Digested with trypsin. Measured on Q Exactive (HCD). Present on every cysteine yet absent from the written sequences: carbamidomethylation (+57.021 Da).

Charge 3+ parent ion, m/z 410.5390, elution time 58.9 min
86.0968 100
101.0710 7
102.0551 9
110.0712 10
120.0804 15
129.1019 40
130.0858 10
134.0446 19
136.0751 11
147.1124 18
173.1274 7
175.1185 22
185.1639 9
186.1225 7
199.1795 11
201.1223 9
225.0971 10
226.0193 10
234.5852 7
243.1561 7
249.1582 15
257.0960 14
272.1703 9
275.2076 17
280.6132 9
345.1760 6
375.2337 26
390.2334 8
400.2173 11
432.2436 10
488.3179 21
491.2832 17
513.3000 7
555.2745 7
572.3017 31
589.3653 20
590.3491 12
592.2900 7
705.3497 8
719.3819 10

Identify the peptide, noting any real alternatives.
#1 HGGM[+15.9949]NQTITVR - 99%

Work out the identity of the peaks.
immonium L/I 86.0968
immonium Q 101.0710
immonium H 110.0712
y1 175.1185
b5^2 257.0960
y3 375.2337
y4 488.3179
y5 589.3653

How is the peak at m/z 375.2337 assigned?
The ion observed at m/z 375.2337 is y3. It represents the last 3 residues (TVR), charge 1+.

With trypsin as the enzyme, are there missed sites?
It has none.

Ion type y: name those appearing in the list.
y1, y3, y4 and y5.